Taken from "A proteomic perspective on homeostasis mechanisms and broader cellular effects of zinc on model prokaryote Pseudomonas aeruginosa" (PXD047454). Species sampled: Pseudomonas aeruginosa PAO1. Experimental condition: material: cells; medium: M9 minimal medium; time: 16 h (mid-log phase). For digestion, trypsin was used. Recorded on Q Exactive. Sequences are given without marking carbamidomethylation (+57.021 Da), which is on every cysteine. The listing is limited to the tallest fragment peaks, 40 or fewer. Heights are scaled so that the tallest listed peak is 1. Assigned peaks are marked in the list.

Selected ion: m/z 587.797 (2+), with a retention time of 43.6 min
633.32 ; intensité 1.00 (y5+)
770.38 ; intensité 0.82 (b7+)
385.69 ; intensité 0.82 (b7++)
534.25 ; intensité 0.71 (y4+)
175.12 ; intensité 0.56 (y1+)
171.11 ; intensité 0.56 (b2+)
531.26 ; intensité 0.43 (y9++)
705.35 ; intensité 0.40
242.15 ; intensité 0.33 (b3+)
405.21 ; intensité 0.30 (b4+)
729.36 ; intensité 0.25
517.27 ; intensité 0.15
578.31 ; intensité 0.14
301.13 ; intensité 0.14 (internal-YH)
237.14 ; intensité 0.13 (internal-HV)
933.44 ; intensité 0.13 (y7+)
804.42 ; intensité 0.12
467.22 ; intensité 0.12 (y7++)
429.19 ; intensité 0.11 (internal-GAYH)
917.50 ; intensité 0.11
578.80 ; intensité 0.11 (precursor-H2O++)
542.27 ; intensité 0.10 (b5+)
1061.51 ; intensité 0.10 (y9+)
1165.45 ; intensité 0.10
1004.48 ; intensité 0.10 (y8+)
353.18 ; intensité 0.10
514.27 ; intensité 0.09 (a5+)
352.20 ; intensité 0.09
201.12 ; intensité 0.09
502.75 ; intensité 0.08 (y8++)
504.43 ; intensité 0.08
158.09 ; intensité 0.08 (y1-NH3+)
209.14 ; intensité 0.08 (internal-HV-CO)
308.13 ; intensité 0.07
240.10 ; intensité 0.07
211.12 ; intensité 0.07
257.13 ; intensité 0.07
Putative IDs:
1. IGAYHVETER: 0.99
Formula: C51H79N15O17
Theoretical neutral mass: 1173.5778 Da
Bonds covered: 8 of 9
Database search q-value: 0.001
Protein's organism: Pseudomonas aeruginosa
Precursor neutral mass: 1173.579 Da
Specificity: one end was not made by the enzyme